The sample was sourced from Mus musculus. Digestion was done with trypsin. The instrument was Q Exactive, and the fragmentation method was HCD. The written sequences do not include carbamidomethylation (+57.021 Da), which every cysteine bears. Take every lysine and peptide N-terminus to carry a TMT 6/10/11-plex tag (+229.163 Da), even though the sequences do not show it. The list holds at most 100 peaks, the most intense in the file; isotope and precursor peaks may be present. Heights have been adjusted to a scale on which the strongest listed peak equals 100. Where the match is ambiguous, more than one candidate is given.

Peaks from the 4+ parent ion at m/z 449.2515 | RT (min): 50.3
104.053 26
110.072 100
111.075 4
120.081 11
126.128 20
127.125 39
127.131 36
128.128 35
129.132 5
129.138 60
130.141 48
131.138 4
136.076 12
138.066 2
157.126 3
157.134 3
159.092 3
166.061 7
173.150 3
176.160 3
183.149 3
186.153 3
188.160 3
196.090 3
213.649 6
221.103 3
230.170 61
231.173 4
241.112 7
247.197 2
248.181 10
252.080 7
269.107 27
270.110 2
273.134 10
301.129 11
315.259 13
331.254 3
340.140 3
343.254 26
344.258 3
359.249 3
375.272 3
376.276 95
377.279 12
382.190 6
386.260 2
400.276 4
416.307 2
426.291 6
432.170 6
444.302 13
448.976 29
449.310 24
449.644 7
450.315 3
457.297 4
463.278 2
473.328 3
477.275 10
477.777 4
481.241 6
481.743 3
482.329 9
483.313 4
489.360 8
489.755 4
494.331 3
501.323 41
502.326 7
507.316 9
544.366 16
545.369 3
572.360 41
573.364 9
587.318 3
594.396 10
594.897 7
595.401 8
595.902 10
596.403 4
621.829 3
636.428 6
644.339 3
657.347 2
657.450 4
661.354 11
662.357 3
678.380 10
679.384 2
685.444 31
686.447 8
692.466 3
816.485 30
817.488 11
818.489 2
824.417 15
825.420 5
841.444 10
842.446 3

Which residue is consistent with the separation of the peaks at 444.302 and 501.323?
For a gap of 57.021, the match is glycine (G), with residue mass 57.021.

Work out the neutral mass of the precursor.
M = (m/z − 1.00728) × 4 = 1792.977 Da.

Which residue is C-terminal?
Lysine (K)

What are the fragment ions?
104.05  Imm-M
110.07  Imm-H
111.08  Imm-H iso1
126.13  tag reporter
127.13  tag reporter
127.13  tag reporter
128.13  tag reporter
129.13  tag reporter
129.14  tag reporter
130.14  tag reporter
131.14  tag reporter
136.08  Imm-Y
230.17  whole tag
231.17  whole tag iso1
241.11  int MH-CO
269.11  int MH
270.11  int MH iso1
273.13  int HY-CO
301.13  int HY
315.26  a(1)
343.25  b(1)
344.26  b(1) iso1
359.25  y(1)-NH3
376.28  y(1)
377.28  y(1) iso1
382.19  int IMH
416.31  a(2)
426.29  b(2)-H2O
432.17  int MHY
444.30  b(2)
473.33  a(3)
477.28  b(7)++
477.78  b(7)++ iso1
481.24  y(6)-NH3++
481.74  y(6)-NH3++ iso1
483.31  b(3)-H2O
489.76  y(6)++
501.32  b(3)
502.33  b(3) iso1
507.32  y(2)
544.37  a(4)
545.37  a(4) iso1
572.36  b(4)
573.36  b(4) iso1
587.32  b(9)++
644.34  b(10)++
657.45  a(5)
661.35  y(4)-NH3
662.36  y(4)-NH3 iso1
678.38  y(4)
679.38  y(4) iso1
685.44  b(5)
686.45  b(5) iso1
816.49  b(6)
817.49  b(6) iso1
818.49  b(6) iso2
824.42  y(5)-NH3
825.42  y(5)-NH3 iso1
841.44  y(5)
842.45  y(5) iso1

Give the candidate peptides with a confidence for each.
LTGAIMHYGNMK
Conf.: 99%

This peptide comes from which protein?
Myosin-6 (Myh6, Q02566), residues 353 to 364.

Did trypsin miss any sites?
Missed sites: 0.

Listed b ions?
b1, b2, b3, b4, b5, b6, b7, b9 and b10.